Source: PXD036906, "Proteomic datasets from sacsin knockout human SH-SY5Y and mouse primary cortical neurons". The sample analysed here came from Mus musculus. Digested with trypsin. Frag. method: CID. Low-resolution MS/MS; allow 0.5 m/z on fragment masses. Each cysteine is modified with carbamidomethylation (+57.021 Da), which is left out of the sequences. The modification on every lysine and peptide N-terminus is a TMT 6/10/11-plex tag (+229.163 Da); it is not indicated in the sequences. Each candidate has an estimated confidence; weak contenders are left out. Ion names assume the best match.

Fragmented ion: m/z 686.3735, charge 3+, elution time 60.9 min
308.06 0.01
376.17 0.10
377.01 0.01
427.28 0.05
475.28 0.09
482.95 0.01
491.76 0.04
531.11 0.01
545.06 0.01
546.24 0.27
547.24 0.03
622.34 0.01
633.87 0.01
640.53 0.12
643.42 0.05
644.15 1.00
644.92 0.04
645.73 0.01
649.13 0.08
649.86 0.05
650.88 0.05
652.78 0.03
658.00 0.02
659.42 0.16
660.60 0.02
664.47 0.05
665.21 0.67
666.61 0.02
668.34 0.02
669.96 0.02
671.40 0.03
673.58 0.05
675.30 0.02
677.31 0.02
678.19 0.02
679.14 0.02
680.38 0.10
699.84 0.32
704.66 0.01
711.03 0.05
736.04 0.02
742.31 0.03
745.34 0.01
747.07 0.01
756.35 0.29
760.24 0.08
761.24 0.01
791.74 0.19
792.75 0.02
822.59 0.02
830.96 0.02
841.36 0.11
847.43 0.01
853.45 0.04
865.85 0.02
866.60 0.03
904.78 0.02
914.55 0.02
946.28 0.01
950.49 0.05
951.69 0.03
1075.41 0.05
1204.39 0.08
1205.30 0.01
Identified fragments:
376.17 y1 +K
475.28 y2 +V
853.45 y5 +HLQ
491.76 y6++ +E
760.24 b5
1075.41 b7 +WE
1204.39 b8 +E
671.40 b9++ +H
791.74 b11++ +LQ
841.36 b12++ +V
640.53 y8-H2O++
742.31 b5-H2O
680.38 p-H2O+++
377.01 y1 iso1
761.24 b5 iso1
1205.30 b8 iso1
Call: SLTNDWEEHLQVK, probability 0.99
PTMs: only the fixed ones | Monoisotopic mass: 2056.0995 Da | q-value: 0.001 | Organism: Mus musculus | Precursor neutral mass: 2056.099 Da | Order taken from the database: S1-D5, W6-E7, L10-Q11